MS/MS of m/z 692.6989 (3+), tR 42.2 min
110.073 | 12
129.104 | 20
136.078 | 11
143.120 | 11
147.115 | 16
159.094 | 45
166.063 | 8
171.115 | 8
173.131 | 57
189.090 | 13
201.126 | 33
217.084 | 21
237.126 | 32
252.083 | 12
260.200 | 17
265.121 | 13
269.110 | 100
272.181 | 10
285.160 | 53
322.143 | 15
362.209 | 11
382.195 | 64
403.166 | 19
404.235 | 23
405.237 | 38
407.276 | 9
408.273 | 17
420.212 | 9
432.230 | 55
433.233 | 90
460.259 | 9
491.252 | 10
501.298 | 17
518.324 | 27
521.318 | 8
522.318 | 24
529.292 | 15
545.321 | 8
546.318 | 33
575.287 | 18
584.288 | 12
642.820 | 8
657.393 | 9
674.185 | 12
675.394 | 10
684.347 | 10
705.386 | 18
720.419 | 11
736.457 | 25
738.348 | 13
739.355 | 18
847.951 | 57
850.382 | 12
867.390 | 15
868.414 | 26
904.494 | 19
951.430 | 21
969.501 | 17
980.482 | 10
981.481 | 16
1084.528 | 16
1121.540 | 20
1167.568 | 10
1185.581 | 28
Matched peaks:
* 147.115 = y1
* 362.209 = y3
* 642.820 = y12^2
* 847.951 = y16^2
* 904.494 = y17^2
* 269.110 = b2
* 382.195 = b3
* 129.104 = y1-H2O
* 110.073 = immonium H
Likeliest peptide: MHIPTVIHEQN[+0.9840]SVAGVTNK
How sure: weak
Also possible: MHIPTVIHEQ[+0.9840]NSVAGVTNK (very weak)
Positional isomers that this scan does not fully resolve.

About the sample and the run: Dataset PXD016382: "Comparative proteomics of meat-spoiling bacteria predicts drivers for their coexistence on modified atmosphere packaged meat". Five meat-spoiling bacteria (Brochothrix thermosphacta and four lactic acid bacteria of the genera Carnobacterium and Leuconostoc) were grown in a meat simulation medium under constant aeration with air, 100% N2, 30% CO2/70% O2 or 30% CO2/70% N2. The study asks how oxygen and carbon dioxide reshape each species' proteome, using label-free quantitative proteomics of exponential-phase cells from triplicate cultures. Conditions of this sample: material: bacterial cells; medium: meat simulation medium; time: exponential growth phase. Digestion was done with trypsin. Fragmentation: HCD; instrument: Q Exactive HF-X.